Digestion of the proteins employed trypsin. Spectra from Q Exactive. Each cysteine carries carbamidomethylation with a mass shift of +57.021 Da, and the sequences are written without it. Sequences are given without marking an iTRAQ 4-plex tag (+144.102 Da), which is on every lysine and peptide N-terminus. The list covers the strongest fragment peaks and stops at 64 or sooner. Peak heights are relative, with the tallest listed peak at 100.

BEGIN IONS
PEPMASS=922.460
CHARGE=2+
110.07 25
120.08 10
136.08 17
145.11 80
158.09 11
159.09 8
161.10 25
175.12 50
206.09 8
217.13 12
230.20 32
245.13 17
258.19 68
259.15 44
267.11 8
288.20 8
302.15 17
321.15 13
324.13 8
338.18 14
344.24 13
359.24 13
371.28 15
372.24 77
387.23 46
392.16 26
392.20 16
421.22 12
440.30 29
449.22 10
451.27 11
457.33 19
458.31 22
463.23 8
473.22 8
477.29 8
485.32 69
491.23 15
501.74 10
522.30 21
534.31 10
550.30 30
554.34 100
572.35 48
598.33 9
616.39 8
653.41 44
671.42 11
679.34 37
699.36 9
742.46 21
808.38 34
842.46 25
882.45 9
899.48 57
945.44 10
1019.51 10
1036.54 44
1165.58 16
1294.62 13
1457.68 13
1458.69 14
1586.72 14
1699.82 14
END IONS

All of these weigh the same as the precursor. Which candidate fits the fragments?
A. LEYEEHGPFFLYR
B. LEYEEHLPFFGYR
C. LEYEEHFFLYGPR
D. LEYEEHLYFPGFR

Option: A; peptide: LEYEEHGPFFLYR. b and y ions that find a matching peak: 19 for A, 15 for B, 14 for C and 14 for D.

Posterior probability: 99%
Peaks accounted for: 110.07 = imm. H; 120.08 = imm. F; 136.08 = imm. Y; 145.11 = cleaved tag; 158.09 = y1-NH3+; 175.12 = y1+; 217.13 = internal PF-CO; 230.20 = a1+; 245.13 = internal PF; 258.19 = b1+; 267.11 = internal EH; 302.15 = internal GPF; 321.15 = y2-NH3+; 324.13 = internal EHG; 338.18 = y2+; 359.24 = a2+; 387.23 = b2+; 392.20 = internal PFF; 449.22 = internal GPFF; 451.27 = y3+; 473.22 = b6++; 501.74 = b7++; 522.30 = a3+; 550.30 = b3+; 598.33 = y4+; 679.34 = b4+; 808.38 = b5+; 842.46 = y6+; 882.45 = y7-NH3+; 899.48 = y7+; 945.44 = b6+; 1019.51 = y8-NH3+; 1036.54 = y8+; 1165.58 = y9+; 1294.62 = y10+; 1457.68 = y11+; 1458.69 = y11+ 13C; 1586.72 = y12+